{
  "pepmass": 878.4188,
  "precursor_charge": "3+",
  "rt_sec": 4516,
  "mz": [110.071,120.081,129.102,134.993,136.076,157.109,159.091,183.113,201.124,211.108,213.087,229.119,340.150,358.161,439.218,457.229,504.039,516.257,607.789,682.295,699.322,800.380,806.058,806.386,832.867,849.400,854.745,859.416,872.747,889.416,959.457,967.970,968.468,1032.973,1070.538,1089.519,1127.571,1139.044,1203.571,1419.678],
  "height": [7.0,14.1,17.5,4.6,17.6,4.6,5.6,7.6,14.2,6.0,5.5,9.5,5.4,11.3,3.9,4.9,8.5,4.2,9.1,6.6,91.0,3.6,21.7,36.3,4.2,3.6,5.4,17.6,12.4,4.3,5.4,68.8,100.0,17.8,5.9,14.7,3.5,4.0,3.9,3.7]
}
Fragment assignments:
y9 1070.538
y11 +WY 1419.678
y15²⁺ 967.970
b6 699.322
b10²⁺ 607.789
y15-NH3²⁺ 959.457
b6-NH3 682.295
precursor-NH3³⁺ 872.747
internal-DP 213.087
internal-DPFR 516.257
Imm-H 110.071
Imm-F 120.081
Imm-Y 136.076
Imm-W 159.091
y15²⁺ M+1 968.468
Best match: RGPSWDPFRDWYPHSRLFDQA (weak, 60%)
Precursor neutral mass: 2632.235 Da

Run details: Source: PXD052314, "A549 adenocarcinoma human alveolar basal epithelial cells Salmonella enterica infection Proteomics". Species listed for the study: Escherichia coli and Homo sapiens. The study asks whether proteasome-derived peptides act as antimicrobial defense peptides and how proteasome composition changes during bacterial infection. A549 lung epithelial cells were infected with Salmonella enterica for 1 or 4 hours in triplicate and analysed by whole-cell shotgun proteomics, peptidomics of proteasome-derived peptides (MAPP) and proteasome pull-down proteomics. Experimental condition: strain: A549; material: cells. Sample preparation did not include digestion with a protease. Mass spectrometer Orbitrap Exploris 480, fragmentation HCD.